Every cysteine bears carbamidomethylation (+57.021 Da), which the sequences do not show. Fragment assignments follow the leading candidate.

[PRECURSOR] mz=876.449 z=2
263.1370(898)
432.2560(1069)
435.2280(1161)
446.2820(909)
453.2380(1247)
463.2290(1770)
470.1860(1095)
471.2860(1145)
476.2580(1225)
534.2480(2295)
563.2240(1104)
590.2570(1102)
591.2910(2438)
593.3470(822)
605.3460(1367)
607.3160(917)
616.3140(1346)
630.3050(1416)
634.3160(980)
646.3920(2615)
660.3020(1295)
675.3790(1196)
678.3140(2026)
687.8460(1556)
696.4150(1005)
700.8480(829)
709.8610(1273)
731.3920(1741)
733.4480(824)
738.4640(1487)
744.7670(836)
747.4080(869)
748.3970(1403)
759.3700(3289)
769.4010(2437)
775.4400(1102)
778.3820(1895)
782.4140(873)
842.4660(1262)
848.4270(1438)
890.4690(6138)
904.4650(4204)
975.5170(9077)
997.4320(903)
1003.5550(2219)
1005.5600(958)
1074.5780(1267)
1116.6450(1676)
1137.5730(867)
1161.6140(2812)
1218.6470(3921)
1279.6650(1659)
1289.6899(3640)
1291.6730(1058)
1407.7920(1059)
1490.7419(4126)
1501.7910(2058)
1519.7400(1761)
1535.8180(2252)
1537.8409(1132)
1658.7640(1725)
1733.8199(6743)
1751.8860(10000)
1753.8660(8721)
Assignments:
432.26	y(4)
646.39	y(6) +TL
775.44	y(7) +E
904.47	y(8) +E
975.52	y(9) +A
1074.58	y(10) +V
1161.61	y(11) +S
1218.65	y(12) +G
1289.69	y(13) +A
709.86	y(14)²⁺ +E
263.14	b(2) +VY
534.25	b(5) +AEA
678.31	b(7) +GS
848.43	b(9) +VA
700.85	y(14)-H2O²⁺
660.30	b(7)-H2O
759.37	b(8)-H2O
1751.89	precursor
Putative IDs:
* VYAEAGSVAEETLGSIR (0.99)
Monoisotopic mass: 1750.8737 Da
Intensity explained: 39%
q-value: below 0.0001
Probably mixed in: TIAGGAYLLNTASAATVR (2+, m/z 875.48): y(7) 675.38, b(8) 747.41, y(9) 890.47, y(10) 1003.56, y(11) 1116.65, y(16) 1535.82

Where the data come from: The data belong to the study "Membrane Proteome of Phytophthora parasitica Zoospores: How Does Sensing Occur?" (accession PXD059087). The sample was taken from Phytophthora nicotianae. Sample conditions: material: zoospore flagella membrane fraction; time: zoospore stage; medium: V8 liquid medium, then 2% water agar for 7 days, zoospores released in water; extract: membrane-enriched (Mem-PER), SDS-PAGE gel band in-gel tryptic digest. The protease here was trypsin. The spectra were recorded on timsTOF Pro.